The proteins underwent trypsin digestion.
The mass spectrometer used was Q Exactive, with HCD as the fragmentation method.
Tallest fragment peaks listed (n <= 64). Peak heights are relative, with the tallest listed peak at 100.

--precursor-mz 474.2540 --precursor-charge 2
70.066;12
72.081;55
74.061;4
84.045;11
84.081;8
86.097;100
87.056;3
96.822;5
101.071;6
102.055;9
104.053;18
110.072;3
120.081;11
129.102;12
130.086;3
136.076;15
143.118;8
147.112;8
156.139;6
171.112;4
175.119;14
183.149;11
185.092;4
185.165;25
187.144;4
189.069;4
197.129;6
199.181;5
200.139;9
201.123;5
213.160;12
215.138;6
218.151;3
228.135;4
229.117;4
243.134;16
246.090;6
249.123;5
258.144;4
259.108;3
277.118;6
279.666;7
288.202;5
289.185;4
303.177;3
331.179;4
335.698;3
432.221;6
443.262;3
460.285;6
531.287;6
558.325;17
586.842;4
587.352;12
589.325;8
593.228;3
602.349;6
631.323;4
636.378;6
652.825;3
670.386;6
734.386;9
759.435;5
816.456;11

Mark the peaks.
74.061	imm T
84.045	imm E-H2O
86.097	imm L/I
102.055	imm E
104.053	imm M
175.119	y1
189.069	b2
228.135	int(GGL)
246.090	b3
288.202	y2
443.262	y4-NH3
460.285	y4
589.325	y5
759.435	y7
816.456	y8

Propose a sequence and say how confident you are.
MGGLETAIR
Confidence: 0.99

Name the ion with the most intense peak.
For m/z 86.097, the assignment is imm L/I: the immonium ion of leucine or isoleucine.

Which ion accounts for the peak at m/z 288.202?
The peak at m/z 288.202 comes from y2, that is, the last 2 residues (IR), charge 1+.

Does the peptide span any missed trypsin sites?
No site was missed.